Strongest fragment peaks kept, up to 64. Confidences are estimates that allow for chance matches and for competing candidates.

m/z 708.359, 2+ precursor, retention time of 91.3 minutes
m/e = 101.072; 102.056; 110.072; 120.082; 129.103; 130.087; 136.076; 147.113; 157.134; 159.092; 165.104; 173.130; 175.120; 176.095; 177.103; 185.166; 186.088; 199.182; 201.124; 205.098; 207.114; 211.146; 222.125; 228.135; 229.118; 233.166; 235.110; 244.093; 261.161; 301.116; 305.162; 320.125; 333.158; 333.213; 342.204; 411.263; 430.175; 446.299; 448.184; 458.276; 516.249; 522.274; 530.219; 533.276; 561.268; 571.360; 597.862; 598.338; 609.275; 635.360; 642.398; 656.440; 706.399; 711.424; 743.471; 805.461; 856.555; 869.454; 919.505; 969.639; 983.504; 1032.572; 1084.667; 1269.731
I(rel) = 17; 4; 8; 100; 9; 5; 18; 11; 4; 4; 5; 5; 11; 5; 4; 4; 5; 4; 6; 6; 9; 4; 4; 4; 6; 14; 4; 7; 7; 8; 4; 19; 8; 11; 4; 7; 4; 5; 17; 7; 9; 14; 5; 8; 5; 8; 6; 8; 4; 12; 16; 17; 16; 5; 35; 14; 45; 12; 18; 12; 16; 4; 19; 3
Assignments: [(120.082, "imm(F)"), (136.076, "imm(Y)"), (175.120, "y1"), (320.125, "b3"), (458.276, "y4-64"), (522.274, "y4"), (530.219, "b5-17"), (571.360, "y5-64"), (635.360, "y5"), (642.398, "y6-64"), (706.399, "y6"), (805.461, "y7-64"), (869.454, "y7"), (919.505, "y8-64"), (983.504, "y8")]
Peptide call: GDFLNYALSLM[+15.9949]R
Probability: 0.99
Elemental formula: C63H98N16O19S
Matched intensity: 41%
Backbone bonds with an ion: 7 of 11
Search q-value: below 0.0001
Protein match: E3 ubiquitin-protein ligase UBR5 (UBR5, O95071)
Location: 1915-1926
Taxon: Homo sapiens
Neutral mass: 1414.703 Da
Residues the ladder does not order: G1-F3, S9-M11
Apparently also in the isolation window: FGQDIISPLLSVK (2+, m/z 708.91): y1 147.113, b2 205.098, b3 333.158, y3 333.213, y4 446.299, b4 448.184, b5 561.268, y6 656.440, y7 743.471, y8 856.555, y9 969.639, y10 1084.667

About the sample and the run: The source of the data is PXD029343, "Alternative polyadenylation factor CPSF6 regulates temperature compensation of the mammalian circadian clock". Sampled organism(s): Homo sapiens. Sample conditions: strain: U-2 OS; material: cells. The peptides come from proteins digested with trypsin. These are HCD spectra acquired on Q Exactive HF.